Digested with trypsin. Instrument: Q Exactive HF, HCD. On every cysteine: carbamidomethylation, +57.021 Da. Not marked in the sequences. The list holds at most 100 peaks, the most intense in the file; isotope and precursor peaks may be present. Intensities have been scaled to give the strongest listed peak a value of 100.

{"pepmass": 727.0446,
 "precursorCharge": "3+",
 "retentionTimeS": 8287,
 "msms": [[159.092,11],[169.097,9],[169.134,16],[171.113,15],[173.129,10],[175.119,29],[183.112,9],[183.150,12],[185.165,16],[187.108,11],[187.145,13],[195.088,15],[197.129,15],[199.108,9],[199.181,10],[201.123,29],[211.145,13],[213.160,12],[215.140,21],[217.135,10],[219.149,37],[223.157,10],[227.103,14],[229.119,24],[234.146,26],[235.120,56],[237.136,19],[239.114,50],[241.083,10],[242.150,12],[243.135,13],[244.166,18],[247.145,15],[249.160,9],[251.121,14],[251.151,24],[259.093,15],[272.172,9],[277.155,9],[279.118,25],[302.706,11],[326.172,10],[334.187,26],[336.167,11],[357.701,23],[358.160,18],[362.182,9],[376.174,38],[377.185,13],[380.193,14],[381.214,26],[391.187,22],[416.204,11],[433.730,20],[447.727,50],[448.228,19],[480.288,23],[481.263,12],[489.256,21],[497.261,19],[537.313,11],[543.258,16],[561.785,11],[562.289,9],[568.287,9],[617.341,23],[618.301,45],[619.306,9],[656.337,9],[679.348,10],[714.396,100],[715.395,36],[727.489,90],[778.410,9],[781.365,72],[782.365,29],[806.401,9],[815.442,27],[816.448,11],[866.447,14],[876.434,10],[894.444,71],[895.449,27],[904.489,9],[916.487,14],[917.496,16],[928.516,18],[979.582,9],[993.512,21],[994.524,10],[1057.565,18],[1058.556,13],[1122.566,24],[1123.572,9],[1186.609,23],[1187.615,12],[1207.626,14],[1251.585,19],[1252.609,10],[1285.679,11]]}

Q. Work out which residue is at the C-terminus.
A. K (lysine).

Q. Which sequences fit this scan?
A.
1) THHLEYLVEELTPHVFSK, 99%

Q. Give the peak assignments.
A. y2 +SK 234.146; y3 +F 381.214; y4 +V 480.288; y5 +H 617.341; y6 +P 714.396; y6++ 357.701; y7 +T 815.442; y8 +L 928.516; y9 +E 1057.565; y10 +E 1186.609; y11 +V 1285.679; b2 +TH 239.114; b3 +H 376.174; b4 +L 489.256; b5 +E 618.301; b6 +Y 781.365; b6++ 391.187; b7 +L 894.444; b7++ 447.727; b8 +V 993.512; b8++ 497.261; b9 +E 1122.566; b9++ 561.785; b10 +E 1251.585; b3-H2O 358.160; b7-H2O 876.434; a7 866.447; TP-CO internal 171.113; LV-CO internal 185.165; LT-CO internal 187.145; LT-H2O internal 197.129; TP internal 199.108; VE-CO internal 201.123; LV internal 213.160; LT internal 215.140; VF-CO internal 219.149; HL-CO internal 223.157; VE internal 229.119; PH internal 235.120; HV internal 237.136; EE-H2O internal 241.083; LE internal 243.135; VF internal 247.145; YL-CO internal 249.160; HL internal 251.151; EE internal 259.093; YL internal 277.155; PHV internal 334.187; TPH internal 336.167; HLE-H2O internal 362.182; HLE internal 380.193; HLEY internal 543.258; PHVFS internal 568.287; b7++ isotope 448.228; b9++ isotope 562.289; b5 isotope 619.306; y6 isotope 715.395; b6 isotope 782.365; y7 isotope 816.448; b7 isotope 895.449; b8 isotope 994.524; b9 isotope 1123.572; y10 isotope 1187.615

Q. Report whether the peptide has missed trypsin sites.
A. Zero missed sites.

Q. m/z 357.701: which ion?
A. m/z 357.701 is identified as y6++, representing the last 6 residues (PHVFSK), charge 2+.

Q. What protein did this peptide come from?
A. Cullin-associated NEDD8-dissociated protein 1 (cand-1, G5ED41, Caenorhabditis elegans), residues 81 to 98.

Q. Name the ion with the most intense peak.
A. mz=714.396; ion=y6; description=the last 6 residues (PHVFSK), charge 1+